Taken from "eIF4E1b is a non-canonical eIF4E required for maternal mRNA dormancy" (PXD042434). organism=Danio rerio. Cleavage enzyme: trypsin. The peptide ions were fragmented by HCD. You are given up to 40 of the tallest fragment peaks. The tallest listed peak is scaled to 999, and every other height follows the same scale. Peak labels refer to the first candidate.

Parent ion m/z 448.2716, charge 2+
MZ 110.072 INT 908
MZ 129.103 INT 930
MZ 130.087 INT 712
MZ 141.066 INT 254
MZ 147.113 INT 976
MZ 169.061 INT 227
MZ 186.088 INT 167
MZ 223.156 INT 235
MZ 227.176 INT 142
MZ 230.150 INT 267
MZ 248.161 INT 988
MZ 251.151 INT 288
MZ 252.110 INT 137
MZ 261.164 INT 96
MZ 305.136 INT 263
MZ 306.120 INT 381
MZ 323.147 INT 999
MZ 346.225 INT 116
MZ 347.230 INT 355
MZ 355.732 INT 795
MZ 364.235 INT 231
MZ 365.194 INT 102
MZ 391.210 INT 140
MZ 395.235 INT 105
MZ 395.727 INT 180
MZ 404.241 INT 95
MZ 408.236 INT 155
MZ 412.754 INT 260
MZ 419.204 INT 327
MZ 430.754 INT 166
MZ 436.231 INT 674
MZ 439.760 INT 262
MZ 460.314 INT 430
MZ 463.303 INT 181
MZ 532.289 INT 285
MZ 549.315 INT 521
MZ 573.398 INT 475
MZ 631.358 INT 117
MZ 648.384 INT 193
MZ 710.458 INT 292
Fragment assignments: 147.113 = y1 +K; 248.161 = y2 +T; 347.230 = y3 +V; 460.314 = y4 +I; 573.398 = y5 +I; 710.458 = y6 +H; 355.732 = y6(2+); 412.754 = y7(2+) +N; 186.088 = b2 +AN; 323.147 = b3 +H; 436.231 = b4 +I; 549.315 = b5 +I; 648.384 = b6 +V; 129.103 = y1-H2O; 130.087 = y1-NH3; 230.150 = y2-H2O; 404.241 = y7-NH3(2+); 169.061 = b2-NH3; 305.136 = b3-H2O; 306.120 = b3-NH3; 419.204 = b4-NH3; 532.289 = b5-NH3; 631.358 = b6-NH3; 408.236 = a4; 439.760 = parent-NH3(2+); 223.156 = int HI-CO; 227.176 = int II; 251.151 = int HI; 252.110 = int NH; 364.235 = int HII; 365.194 = int NHI; 463.303 = int HIIV; 110.072 = immonium H
Rank 1: ANHIIVTK
Posterior probability: 0.99
Modified residues: none
Chemical formula: C40H70N12O11
Precursor neutral mass: 894.529 Da
Order not fixed by the main ion series: none